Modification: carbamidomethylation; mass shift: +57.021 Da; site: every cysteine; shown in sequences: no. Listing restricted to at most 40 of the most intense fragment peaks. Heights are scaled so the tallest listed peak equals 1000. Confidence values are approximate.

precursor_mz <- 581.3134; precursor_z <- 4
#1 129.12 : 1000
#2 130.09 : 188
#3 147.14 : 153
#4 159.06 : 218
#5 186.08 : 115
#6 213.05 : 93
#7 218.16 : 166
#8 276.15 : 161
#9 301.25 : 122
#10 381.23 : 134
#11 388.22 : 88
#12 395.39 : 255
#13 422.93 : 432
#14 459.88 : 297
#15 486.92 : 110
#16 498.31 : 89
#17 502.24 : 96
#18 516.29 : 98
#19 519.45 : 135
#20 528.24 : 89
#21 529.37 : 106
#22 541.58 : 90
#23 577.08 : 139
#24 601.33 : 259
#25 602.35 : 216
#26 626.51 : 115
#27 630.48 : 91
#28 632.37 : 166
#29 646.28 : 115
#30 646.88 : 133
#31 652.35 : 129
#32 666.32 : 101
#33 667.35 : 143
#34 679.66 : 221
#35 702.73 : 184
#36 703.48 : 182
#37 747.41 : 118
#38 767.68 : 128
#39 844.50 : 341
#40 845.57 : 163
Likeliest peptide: TGKFFAHELYGVKPDIMAVAK, probability 0.99
Chemical formula: C109H168N26O28S
Monoisotopic mass: 2321.2242 Da
Mass error: +0.1 ppm
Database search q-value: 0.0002
Source protein: Acetylornithine aminotransferase (argD, A0A147JA06)
Protein positions: 224-244
Precursor neutral mass: 2321.224 Da
Peak identities:
129.12  y1-H2O
147.14  y1
159.06  b2
218.16  y2
388.22  y4
395.39  b7²⁺
422.93  y8²⁺
459.88  b8²⁺
486.92  y9²⁺
502.24  y5-NH3
516.29  b9²⁺
519.45  y5
577.08  precursor-H2O⁴⁺
626.51  b11²⁺
632.37  y6
646.28  y12²⁺
652.35  b6
679.66  y18³⁺
747.41  y7
767.68  y14²⁺
844.50  y8
845.57  y8 13C

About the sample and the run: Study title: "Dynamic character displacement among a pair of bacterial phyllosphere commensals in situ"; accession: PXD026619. Species listed for the study: Rhizobium sp. Leaf68 and Sphingomonas sp. Leaf257. Proteolysis: trypsin. Spectra were acquired by HCD fragmentation; the instrument was Orbitrap Fusion. Fragment m/z values are accurate only to about 0.5.